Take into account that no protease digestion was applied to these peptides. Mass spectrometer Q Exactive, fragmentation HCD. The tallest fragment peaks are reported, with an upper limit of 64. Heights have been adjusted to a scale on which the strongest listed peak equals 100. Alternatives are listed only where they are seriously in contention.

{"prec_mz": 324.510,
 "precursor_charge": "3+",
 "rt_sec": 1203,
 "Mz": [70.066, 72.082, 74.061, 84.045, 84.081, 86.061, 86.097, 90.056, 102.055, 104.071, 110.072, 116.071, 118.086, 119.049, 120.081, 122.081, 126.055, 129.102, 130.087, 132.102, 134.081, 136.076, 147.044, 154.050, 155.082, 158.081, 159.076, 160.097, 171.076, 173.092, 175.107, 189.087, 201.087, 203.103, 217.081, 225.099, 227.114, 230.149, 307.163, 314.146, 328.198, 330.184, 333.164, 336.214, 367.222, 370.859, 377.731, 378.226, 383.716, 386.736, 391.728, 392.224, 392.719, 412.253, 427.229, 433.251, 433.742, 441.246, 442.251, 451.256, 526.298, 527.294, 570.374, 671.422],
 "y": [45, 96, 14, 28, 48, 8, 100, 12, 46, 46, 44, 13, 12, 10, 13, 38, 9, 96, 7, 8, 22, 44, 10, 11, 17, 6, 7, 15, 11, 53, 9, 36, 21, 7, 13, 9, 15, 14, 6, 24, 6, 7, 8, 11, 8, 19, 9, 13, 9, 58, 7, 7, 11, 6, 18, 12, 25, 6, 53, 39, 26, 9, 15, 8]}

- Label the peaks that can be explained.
  imm V: 72.08
imm T: 74.06
imm E-H2O: 84.05
imm K-NH3: 84.08
imm L/I: 86.10
y1: 90.06
imm E: 102.06
imm H: 110.07
a2: 189.09
b2: 217.08
y2: 227.11
y3: 314.15
y7++: 378.23
y4: 427.23
y8-H2O++: 433.74
y5: 526.30

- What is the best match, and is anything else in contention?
  #1 SETKVISHA - 99%